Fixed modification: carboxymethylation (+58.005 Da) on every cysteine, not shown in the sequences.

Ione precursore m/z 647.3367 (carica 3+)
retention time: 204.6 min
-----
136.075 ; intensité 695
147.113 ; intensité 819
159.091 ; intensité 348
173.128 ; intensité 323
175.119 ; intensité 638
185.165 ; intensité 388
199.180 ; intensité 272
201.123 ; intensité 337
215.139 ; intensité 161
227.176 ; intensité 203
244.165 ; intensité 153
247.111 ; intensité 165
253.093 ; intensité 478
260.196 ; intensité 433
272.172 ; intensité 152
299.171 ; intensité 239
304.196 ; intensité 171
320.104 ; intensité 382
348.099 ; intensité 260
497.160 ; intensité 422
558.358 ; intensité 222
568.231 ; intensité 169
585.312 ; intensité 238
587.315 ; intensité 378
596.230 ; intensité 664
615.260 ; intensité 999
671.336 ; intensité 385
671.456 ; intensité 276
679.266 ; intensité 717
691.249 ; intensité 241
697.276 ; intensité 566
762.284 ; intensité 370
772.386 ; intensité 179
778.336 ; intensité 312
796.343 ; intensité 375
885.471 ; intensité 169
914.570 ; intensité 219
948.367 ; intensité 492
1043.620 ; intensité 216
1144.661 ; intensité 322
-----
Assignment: HDDEVTVTEDKINALIK
Confidence in the match: 99%
Molecular formula: C83H138N22O31
Calculated monoisotopic mass: 1938.9898 Da
Matched intensity: 52%
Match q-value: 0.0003
Peptide ends: one end was not made by the enzyme
Peak labels: 147.113 is y1 | 173.128 is VT-28 internal | 199.180 is LI-28 internal | 201.123 is VT internal | 227.176 is LI internal | 253.093 is b2 | 260.196 is y2 | 299.171 is INA internal | 497.160 is b4 | 558.358 is y5 | 568.231 is a5 | 596.230 is b5 | 671.456 is y6 | 679.266 is b6-18 | 697.276 is b6 | 778.336 is b7-18 | 796.343 is b7 | 914.570 is y8 | 1043.620 is y9 | 1144.661 is y10

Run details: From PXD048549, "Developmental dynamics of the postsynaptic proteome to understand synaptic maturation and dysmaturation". The study's record names Callithrix jacchus and Mus musculus. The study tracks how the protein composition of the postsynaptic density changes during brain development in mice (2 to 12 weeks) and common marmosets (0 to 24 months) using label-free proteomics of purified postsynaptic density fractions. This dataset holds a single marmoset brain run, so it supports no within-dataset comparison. Sample conditions: health: normal; time: adult; extract: postsynaptic density fraction. Enzyme used for proteolysis: trypsin. These are HCD spectra acquired on Q Exactive HF-X.